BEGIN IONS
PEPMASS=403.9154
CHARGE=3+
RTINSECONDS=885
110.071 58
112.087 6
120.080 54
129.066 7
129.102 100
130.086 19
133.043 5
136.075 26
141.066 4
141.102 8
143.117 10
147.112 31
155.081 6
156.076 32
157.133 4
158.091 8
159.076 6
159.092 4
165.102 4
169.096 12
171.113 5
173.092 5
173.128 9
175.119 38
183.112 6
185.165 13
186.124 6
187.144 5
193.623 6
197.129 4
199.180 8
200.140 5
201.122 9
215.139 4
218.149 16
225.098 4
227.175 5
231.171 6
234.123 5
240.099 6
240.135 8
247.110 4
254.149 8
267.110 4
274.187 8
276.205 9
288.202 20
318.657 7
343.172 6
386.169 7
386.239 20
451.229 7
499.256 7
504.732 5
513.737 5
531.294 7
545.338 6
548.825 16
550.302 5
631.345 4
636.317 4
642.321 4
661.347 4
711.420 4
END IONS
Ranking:
1) IVRPISSAPAAK - fair
Observed mass: 1208.724 Da
Marked peaks: 129.102 y1-H2O, 147.112 y1, 386.239 y4, 130.086 y1-NH3, 548.825 y11²⁺, 218.149 y2, 185.165 a2, 201.122 y2-NH3, 193.623 y4²⁺, 112.087 imm R-NH3, 200.140 y2-H2O, 631.345 y7

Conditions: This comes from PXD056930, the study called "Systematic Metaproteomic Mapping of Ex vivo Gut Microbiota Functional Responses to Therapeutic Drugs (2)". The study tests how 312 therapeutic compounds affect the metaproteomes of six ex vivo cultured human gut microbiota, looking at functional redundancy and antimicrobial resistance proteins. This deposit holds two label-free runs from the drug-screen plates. Protease for the digest: trypsin. Instrument and fragmentation method: Orbitrap Exploris 480, HCD.